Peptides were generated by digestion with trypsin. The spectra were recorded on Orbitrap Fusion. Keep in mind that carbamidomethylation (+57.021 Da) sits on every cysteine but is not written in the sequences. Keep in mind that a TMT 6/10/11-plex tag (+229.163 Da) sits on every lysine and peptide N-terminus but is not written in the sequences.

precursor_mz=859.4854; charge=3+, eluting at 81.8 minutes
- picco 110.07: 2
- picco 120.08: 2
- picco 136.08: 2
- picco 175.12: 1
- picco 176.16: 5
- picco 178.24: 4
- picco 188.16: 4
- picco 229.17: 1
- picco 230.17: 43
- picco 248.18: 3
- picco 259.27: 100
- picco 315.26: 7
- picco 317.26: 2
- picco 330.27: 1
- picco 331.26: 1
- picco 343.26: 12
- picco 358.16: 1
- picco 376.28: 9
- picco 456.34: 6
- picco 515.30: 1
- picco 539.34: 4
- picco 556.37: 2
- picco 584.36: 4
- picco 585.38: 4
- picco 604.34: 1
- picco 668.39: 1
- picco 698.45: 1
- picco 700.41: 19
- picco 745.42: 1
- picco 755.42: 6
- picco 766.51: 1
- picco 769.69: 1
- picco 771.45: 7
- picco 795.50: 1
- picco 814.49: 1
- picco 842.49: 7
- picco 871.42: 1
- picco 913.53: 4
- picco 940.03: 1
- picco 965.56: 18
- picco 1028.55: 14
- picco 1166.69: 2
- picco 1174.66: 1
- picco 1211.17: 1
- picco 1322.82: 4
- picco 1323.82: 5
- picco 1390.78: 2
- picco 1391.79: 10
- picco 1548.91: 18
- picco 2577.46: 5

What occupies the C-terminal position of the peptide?
It is lysine (K).

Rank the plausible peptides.
LLEDAAADPEKPISEYK
Confidence: 99%
Competing matches: none in contention

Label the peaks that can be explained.
immonium Y: 136.08
cleaved tag: 230.17
a1: 315.26
b1: 343.26
int. LED: 358.16
y1: 376.28
b2: 456.34
y2: 539.34
int. PEK: 584.36
b3: 585.38
y3: 668.39
b4: 700.41
y4: 755.42
b5: 771.45
a6: 814.49
b6: 842.49
b7: 913.53
y6: 965.56
b8: 1028.55
y7: 1322.82
y7 13C: 1323.82
y9: 1548.91

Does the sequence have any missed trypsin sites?
It has none.

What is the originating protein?
Surfactin synthase subunit 1 (srfAA, P27206), residues 1464 to 1480.

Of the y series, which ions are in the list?
y1, y2, y3, y4, y6, y7 and y9.